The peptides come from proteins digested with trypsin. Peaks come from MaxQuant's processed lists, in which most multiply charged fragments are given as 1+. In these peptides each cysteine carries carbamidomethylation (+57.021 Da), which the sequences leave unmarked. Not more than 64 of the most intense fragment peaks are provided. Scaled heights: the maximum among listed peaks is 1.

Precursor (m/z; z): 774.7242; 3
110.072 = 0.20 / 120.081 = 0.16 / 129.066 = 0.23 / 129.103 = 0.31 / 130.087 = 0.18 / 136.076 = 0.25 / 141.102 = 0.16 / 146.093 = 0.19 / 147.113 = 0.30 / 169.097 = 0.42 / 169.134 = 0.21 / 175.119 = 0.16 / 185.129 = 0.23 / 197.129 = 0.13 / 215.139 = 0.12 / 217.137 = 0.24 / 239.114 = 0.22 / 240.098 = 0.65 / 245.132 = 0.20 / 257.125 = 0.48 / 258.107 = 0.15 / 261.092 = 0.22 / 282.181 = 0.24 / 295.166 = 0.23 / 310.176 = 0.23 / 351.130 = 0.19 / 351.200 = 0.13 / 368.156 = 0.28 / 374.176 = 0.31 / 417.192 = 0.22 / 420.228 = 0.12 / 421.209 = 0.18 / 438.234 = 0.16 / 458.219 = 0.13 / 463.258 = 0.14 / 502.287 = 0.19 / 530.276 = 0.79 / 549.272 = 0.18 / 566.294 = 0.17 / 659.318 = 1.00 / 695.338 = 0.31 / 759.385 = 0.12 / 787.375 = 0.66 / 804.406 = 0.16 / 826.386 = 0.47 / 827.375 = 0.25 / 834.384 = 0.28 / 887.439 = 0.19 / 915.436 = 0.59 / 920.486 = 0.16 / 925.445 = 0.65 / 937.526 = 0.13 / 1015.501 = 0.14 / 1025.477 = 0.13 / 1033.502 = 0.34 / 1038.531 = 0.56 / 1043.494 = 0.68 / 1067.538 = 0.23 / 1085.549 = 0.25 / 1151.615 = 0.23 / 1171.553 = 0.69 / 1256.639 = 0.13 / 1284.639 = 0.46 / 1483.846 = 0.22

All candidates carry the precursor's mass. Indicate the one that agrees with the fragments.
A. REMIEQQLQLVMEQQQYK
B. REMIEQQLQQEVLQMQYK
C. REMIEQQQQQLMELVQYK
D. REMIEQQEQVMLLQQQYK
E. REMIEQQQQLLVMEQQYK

E fits best. Tally of matched b and y ions: 10 for A, 11 for B, 12 for C, 10 for D and 17 for E.

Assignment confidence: 99%
Ions assigned: 129.103 -> y(1)-H2O | 130.087 -> y(1)-NH3 | 136.076 -> imm Y | 147.113 -> y(1) | 217.137 -> MI-CO internal | 240.098 -> EQ-H2O internal | 245.132 -> MI internal | 257.125 -> QQ internal | 258.107 -> EQ internal | 261.092 -> EM internal | 310.176 -> y(2) | 374.176 -> EMI internal | 417.192 -> b(3) | 421.209 -> y(3)-NH3 | 438.234 -> y(3) | 458.219 -> b(7)(2+) | 530.276 -> b(4) | 549.272 -> y(4)-NH3 | 566.294 -> y(4) | 659.318 -> b(5) | 695.338 -> y(5) | 759.385 -> a(6) | 787.375 -> b(6) | 887.439 -> a(7) | 915.436 -> b(7) | 925.445 -> y(7) | 1015.501 -> a(8) | 1025.477 -> b(8)-H2O | 1038.531 -> y(8) | 1043.494 -> b(8) | 1151.615 -> y(9) | 1171.553 -> b(9) | 1256.639 -> a(10) | 1284.639 -> b(10)